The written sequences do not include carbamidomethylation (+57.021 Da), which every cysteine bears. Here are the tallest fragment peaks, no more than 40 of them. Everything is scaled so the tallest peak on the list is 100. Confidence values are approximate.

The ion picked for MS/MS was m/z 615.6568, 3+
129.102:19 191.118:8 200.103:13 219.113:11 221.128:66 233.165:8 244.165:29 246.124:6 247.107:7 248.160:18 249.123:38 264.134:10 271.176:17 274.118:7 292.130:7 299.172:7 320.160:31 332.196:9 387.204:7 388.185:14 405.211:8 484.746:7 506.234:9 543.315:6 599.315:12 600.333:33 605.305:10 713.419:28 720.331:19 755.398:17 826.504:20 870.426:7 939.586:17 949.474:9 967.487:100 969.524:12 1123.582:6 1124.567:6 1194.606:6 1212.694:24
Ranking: {"TFAFIAAGVPDGVHVDTK": "99%"}
Chemical formula: C85H129N21O25
Theoretical neutral mass: 1843.9468 Da
Intensity explained: 58%
Organism: Sordaria macrospora
Stretches of unproven order: T1-F2, F4-A6, G8-V9, G12-V13, H14-D16, T17-K18
Annotation: y1-H2O = 129.10; FA-CO internal = 191.12; AAG internal = 200.10; FA internal = 219.11; a2 = 221.13; y2 = 248.16; b2 = 249.12; AAGV internal = 299.17; b3 = 320.16; AFI internal = 332.20; PDGVH internal = 506.23; y5 = 599.32; PDGVHV internal = 605.31; y7 = 755.40; y8 = 870.43; y9-H2O = 949.47; y9 = 967.49; y11 = 1123.58; y12 = 1194.61

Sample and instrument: The specimen is from Sordaria macrospora. The sample: strain: R19027 (wild type); genotype: wild type; genome: PRJNA391581; material: mycelium; time: 7 days; medium: BMM liquid medium; method: trypsin digestion, pH 8. Digestion protease: trypsin.